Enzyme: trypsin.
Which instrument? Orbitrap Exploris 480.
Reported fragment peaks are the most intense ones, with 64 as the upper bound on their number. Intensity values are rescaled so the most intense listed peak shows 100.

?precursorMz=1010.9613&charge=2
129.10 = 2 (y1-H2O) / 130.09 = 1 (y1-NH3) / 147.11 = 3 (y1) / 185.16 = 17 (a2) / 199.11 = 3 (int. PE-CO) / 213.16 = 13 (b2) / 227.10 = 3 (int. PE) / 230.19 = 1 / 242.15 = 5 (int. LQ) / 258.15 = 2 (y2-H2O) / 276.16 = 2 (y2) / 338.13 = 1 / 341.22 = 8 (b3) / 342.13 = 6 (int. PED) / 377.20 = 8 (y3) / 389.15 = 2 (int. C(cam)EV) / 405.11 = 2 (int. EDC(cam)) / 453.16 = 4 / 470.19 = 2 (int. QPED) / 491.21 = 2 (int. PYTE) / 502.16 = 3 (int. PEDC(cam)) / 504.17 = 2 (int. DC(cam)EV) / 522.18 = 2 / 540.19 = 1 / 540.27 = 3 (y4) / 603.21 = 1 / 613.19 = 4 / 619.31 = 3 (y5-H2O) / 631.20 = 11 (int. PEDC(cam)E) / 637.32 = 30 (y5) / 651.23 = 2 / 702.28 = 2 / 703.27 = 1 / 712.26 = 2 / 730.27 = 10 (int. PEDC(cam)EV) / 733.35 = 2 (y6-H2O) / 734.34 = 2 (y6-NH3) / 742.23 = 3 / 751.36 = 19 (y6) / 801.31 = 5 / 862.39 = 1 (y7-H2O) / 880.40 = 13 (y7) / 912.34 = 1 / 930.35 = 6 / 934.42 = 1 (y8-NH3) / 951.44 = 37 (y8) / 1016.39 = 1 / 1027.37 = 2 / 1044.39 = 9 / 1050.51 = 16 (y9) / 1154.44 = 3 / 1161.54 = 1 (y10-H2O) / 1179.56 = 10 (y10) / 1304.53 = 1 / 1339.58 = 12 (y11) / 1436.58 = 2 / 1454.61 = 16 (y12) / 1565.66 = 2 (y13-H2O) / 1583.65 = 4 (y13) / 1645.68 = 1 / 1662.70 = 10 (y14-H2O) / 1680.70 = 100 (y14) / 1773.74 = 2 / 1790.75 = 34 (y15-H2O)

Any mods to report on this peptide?
Yes, the peptide carries carbamidomethylation on C7.

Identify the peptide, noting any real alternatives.
VLQPEDC(cam)EVAENPYTEK, 0.99

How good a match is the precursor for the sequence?
m/z (calc) = 1010.9620; error = -0.7 ppm.

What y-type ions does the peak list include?
y1, y2, y3, y4, y5, y6, y7, y8, y9, y10, y11, y12, y13 and y14.

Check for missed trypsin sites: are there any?
No site was missed.

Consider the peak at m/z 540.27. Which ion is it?
m/z 540.27 corresponds to y4, i.e. the last 4 residues (YTEK), charge 1+.